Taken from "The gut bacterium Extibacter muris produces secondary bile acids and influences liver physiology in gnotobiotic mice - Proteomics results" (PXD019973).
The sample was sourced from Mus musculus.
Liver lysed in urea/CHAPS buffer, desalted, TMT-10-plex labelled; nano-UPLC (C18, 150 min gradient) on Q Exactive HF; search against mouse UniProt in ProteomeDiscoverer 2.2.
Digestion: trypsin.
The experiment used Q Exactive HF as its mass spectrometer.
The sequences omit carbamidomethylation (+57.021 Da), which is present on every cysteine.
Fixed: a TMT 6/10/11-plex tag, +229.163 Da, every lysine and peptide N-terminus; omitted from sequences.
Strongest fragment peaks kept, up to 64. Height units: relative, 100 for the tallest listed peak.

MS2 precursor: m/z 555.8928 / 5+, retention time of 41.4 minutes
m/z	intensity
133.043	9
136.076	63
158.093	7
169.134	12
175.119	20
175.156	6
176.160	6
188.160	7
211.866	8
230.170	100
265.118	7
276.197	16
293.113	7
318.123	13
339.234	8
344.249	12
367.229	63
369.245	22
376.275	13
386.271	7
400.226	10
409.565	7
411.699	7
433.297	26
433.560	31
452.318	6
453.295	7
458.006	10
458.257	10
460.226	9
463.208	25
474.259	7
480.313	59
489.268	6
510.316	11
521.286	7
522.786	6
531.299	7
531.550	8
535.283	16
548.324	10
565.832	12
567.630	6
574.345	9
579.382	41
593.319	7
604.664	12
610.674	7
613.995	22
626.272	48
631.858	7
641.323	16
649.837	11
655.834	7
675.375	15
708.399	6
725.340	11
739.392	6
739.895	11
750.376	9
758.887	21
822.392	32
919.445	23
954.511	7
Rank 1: RPMGQMRPDNSKPPVYGACR (confidence 99%)
Elemental formula: C112[13C]8H197N35[15N]2O32S3
Mass error: -0.7 ppm
Explained intensity: 47%
Bonds covered: 10 of 19
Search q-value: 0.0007
Taxon: Mus musculus
Assigned peaks:
133.043	9	C(cam) immonium
136.076	63	Y immonium
158.093	7	y1-NH3
169.134	12	?
175.119	20	y1
175.156	6	?
176.160	6	?
188.160	7	?
211.866	8	?
230.170	100	cleaved tag
265.118	7	?
276.197	16	?
293.113	7	?
318.123	13	y2-NH3
339.234	8	?
344.249	12	?
367.229	63	?
369.245	22	?
376.275	13	?
386.271	7	b1
400.226	10	b5(2+)
409.565	7	?
411.699	7	y7(2+)
433.297	26	?
433.560	31	b9(3+)
452.318	6	?
453.295	7	?
458.006	10	?
458.257	10	?
460.226	9	y8(2+)
463.208	25	y4
474.259	7	?
480.313	59	?
489.268	6	?
510.316	11	?
521.286	7	?
522.786	6	?
531.299	7	?
531.550	8	?
535.283	16	b7-NH3(2+)
548.324	10	?
565.832	12	?
567.630	6	?
574.345	9	?
579.382	41	?
593.319	7	?
604.664	12	?
610.674	7	?
613.995	22	?
626.272	48	y5
631.858	7	?
641.323	16	b9-NH3(2+)
649.837	11	b9(2+)
655.834	7	?
675.375	15	?
708.399	6	?
725.340	11	y6
739.392	6	y11(2+)
739.895	11	y11(2+) M+1
750.376	9	b11(2+)
758.887	21	?
822.392	32	y7
919.445	23	y8
954.511	7	?